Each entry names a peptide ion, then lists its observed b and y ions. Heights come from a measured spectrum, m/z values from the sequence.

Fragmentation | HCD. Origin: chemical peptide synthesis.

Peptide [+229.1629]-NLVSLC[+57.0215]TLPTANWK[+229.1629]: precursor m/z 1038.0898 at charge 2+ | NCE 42
344.213  100 (b1) / 376.276  40 (y1) / 457.297  76 (b2) /
556.366  44 (b3) / 562.355  20 (y2) / 643.398  32 (b4) /
676.398  11 (y3) / 747.435  7 (y4) / 756.482  10 (b5) /
848.483  2 (y5) / 916.512  10 (b6) / 945.536  17 (y6) /
1017.560  6 (b7) / 1058.620  2 (y7) / 1130.644  2 (b8)

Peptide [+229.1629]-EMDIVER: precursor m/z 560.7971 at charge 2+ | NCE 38
175.119  100 (y1) / 304.162  6 (y2) / 359.213  20 (b1) /
403.230  6 (y3) / 490.253  9 (b2) / 516.314  57 (y4) /
605.280  91 (b3) / 631.341  3 (y5) / 718.364  34 (b4) /
762.381  9 (y6) / 817.433  17 (b5) / 946.475  11 (b6)

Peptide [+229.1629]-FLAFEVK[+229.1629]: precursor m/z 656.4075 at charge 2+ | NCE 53
376.276  25 (y1) / 377.239  100 (b1) / 475.344  14 (y2) /
490.323  54 (b2) / 561.360  39 (b3) / 604.387  4 (y3) /
708.428  8 (b4) / 751.455  2 (y4) / 822.492  2 (y5) /
837.471  4 (b5)

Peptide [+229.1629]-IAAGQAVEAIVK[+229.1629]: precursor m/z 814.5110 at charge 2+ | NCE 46
343.254  100 (b1) / 376.276  60 (y1) / 414.291  85 (b2) /
475.344  40 (y2) / 485.328  44 (b3) / 542.350  34 (b4) /
588.428  12 (y3) / 659.465  12 (y4) / 670.409  71 (b5) /
741.446  62 (b6) / 788.508  9 (y5) / 840.514  23 (b7) /
887.576  3 (y6) / 958.613  2 (y7) / 969.557  29 (b8) /
1040.594  11 (b9) / 1153.678  2 (b10)

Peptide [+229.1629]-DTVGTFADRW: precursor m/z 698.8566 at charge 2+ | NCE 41
205.097  18 (y1) / 345.197  73 (b1) / 361.198  100 (y2) /
446.245  66 (b2) / 476.225  7 (y3) / 545.313  41 (b3) /
547.262  8 (y4) / 596.812  13 (b9^2) / 602.335  62 (b4) /
694.331  10 (y5) / 703.382  86 (b5) / 795.378  6 (y6) /
850.451  33 (b6) / 852.400  22 (y7) / 921.488  15 (b7) /
951.468  11 (y8) / 1036.515  47 (b8) / 1052.516  76 (y9)

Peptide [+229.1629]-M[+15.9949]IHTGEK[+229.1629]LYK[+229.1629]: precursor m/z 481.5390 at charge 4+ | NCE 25
314.178  41 (b3^2) / 364.702  24 (b4^2) / 376.276  24 (y1) /
377.206  6 (b1) / 424.578  12 (b7^3) / 432.936  9 (y7^3) /
457.734  3 (b6^2) / 478.622  6 (y8^3) / 490.290  15 (b2) /
505.344  15 (y4^2) / 516.627  6 (b9^3) / 539.339  21 (y2) /
569.865  12 (y5^2) / 598.376  79 (y6^2) / 627.349  12 (b3) /
648.900  100 (y7^2) / 652.423  9 (y3)